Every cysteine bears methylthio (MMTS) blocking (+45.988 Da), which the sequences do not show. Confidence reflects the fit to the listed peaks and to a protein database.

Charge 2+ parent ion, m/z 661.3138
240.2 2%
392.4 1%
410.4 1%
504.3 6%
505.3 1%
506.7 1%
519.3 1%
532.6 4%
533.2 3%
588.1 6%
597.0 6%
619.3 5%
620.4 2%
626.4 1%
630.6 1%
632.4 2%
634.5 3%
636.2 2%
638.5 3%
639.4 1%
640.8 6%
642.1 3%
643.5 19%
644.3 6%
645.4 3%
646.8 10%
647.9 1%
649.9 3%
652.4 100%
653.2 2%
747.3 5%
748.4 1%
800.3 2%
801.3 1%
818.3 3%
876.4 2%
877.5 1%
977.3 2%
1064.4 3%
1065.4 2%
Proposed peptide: EQSTEKDTVER (confident)
Monoisotopic mass: 1320.6157 Da; Error: -2.0 ppm; Intensity explained: 62%; Bonds covered: 6 of 10; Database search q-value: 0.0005; Species: Bemisia tabaci
Ions assigned:
504.3	y_4
505.3	y_4 iso1
597.0	y_10^2+
619.3	y_5
620.4	y_5 iso1
652.4	parent-18^2+
747.3	y_6
748.4	y_6 iso1
800.3	b_7-18
818.3	b_7
876.4	y_7
877.5	y_7 iso1
1064.4	y_9
1065.4	y_9 iso1

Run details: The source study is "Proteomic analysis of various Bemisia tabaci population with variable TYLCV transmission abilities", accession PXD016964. Origin (species): Bemisia tabaci. Proteins were digested with trypsin. The measurements were made on LTQ Orbitrap Velos. Fragment masses are of low resolution, good to about 0.5 m/z.